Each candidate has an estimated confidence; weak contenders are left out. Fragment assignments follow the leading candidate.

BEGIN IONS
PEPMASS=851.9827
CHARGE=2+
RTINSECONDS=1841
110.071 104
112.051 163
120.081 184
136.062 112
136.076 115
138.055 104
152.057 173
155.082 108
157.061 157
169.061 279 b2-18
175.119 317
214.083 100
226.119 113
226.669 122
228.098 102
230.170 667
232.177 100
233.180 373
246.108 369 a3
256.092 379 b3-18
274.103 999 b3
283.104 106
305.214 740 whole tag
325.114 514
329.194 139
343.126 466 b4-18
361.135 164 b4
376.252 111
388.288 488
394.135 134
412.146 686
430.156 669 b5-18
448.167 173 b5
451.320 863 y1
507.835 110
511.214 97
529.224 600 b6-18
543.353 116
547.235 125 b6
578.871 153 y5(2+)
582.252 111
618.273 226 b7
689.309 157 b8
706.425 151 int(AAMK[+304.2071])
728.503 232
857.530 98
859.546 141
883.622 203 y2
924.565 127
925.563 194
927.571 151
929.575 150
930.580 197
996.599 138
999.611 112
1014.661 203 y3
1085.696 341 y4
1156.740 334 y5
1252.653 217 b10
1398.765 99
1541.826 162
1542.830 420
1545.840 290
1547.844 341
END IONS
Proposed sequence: [+42.0106]-SGSSSVAAMK[+304.2071]K[+304.2071] (99%)
Calculated monoisotopic mass: 1701.9581 Da
Error: -4.2 ppm
Explained intensity: 48%
Bonds covered: 8 of 10
Species: Homo sapiens

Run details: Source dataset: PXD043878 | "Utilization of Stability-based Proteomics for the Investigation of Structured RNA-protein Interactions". The sample was sourced from Homo sapiens. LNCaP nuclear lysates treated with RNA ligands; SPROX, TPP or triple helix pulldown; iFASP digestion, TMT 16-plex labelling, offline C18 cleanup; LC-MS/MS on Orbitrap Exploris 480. Sample conditions: strain: LNCaP; material: nuclear lysate. The protease used was trypsin. Instrument and fragmentation method: Orbitrap Exploris 480, HCD.